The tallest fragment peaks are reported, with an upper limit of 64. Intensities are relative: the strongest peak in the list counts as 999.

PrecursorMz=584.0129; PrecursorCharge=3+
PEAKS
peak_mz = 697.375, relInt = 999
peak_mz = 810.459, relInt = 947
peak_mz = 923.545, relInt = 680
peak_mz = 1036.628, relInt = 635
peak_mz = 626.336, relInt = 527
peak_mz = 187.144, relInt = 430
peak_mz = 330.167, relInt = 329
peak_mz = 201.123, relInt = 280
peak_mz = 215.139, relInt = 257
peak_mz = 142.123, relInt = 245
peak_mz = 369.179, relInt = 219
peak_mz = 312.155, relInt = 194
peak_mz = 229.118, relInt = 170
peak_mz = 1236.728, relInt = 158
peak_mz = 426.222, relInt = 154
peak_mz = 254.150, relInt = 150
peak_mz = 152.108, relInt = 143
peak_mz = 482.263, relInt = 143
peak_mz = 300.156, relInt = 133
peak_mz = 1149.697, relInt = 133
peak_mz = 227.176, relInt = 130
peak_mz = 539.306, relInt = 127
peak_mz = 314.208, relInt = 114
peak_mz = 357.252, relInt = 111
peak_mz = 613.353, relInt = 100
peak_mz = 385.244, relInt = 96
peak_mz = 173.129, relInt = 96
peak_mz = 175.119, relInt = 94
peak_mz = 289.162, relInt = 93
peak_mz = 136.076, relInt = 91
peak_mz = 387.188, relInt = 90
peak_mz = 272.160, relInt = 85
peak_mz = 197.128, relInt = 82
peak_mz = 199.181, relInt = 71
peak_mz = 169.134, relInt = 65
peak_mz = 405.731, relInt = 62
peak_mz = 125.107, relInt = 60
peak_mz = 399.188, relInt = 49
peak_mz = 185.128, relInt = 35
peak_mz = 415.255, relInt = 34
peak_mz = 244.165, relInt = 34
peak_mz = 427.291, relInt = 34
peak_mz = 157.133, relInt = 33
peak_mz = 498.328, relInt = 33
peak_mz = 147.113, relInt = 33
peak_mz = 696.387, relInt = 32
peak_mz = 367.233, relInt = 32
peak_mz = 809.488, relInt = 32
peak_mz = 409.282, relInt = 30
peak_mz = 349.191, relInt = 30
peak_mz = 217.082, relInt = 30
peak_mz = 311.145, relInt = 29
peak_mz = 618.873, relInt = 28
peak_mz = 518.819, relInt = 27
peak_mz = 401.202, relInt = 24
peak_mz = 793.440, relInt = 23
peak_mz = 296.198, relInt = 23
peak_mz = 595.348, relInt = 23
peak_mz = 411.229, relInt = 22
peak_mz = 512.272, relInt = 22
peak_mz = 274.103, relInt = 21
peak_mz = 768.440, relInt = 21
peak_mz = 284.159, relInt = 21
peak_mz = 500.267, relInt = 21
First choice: LTDLASILLLASLHNR
Probability correct: 99%
PTMs: none
Intensity explained: 83%
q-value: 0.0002
Precursor neutral mass: 1749.017 Da
Residues the ladder does not order: L1-T2, L4-A5
What each peak is: 157.133 (internal LA-CO), 173.129 (internal SI-CO), 175.119 (y1), 185.128 (internal LA), 187.144 (a2), 197.128 (b2-H2O), 199.181 (internal IL-CO), 201.123 (internal SI), 215.139 (b2), 217.082 (internal TD), 227.176 (internal IL), 229.118 (internal DL), 254.150 (internal LAS-H2O), 272.160 (internal LAS), 289.162 (y2), 296.198 (internal SIL-H2O), 300.156 (internal DLA), 312.155 (b3-H2O), 314.208 (internal SIL), 330.167 (b3), 349.191 (y6++), 385.244 (internal LASI), 387.188 (internal DLAS), 401.202 (internal TDLA), 405.731 (y7++), 426.222 (y3), 427.291 (internal SILL), 518.819 (y9++), 539.306 (y4), 618.873 (y11++), 626.336 (y5), 696.387 (b7-H2O), 697.375 (y6), 768.440 (y14++), 793.440 (y7-NH3), 809.488 (b8-H2O), 810.459 (y7), 923.545 (y8), 1036.628 (y9), 1149.697 (y10), 1236.728 (y11)

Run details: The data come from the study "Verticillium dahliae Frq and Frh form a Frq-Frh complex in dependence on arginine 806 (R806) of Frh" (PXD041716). Source organism: Verticillium dahliae JR2. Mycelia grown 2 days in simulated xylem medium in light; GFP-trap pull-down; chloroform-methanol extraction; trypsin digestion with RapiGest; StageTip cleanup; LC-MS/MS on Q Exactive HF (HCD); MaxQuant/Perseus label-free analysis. Conditions of this sample: strain: JR2; material: mycelium; medium: simulated xylem medium; time: 2 days; extract: GFP pull-down eluate. The protein sample was treated with trypsin for digestion. Measurements were performed with Q Exactive HF as the instrument. Fragments with a clear isotope pattern were recalculated as singly charged ions.